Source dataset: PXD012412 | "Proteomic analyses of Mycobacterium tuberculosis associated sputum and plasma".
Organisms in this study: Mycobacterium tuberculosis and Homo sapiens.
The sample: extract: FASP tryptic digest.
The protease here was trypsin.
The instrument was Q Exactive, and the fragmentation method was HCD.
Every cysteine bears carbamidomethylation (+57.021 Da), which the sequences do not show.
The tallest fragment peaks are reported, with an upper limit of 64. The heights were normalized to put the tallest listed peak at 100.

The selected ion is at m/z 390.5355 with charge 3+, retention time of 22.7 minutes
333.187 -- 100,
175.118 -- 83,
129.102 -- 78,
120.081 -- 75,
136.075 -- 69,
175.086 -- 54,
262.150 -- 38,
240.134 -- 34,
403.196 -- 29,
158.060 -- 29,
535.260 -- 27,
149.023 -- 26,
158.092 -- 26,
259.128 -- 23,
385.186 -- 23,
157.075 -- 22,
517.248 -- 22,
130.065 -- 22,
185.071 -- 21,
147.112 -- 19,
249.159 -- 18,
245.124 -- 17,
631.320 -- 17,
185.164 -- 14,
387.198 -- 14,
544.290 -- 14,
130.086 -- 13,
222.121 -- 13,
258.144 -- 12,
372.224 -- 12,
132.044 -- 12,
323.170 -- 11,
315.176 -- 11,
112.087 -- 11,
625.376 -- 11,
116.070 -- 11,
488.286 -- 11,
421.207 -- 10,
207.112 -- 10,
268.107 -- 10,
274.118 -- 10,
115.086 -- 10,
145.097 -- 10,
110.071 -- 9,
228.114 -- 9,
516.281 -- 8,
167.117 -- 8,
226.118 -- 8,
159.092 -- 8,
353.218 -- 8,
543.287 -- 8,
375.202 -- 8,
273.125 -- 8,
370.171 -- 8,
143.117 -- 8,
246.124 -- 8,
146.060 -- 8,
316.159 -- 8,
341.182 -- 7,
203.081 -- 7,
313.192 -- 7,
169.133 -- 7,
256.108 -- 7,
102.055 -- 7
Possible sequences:
* EKYLTW[Oxidation]ASR (90%)
Formula: C53H80N14O16
Calculated monoisotopic mass: 1168.5877 Da
Precursor mass error: -2.6 ppm
Bonds covered: 6 of 8
Order not fixed by the main ion series: E1-K2, L4-T5
Labelled peaks:
175.118,y1
262.150,y2
333.187,y3
535.260,y4
375.202,y6++
258.144,b2
421.207,b3
158.092,y1-NH3
245.124,y2-NH3
315.176,y3-H2O
316.159,y3-NH3
517.248,y4-H2O
259.128,y4-H2O++
240.134,b2-H2O
403.196,b3-H2O
516.281,b4-H2O
102.055,a1
246.124,W[Oxidation]A-CO internal
274.118,W[Oxidation]A internal
112.087,R-NH3 immonium
136.075,Y immonium
159.092,W immonium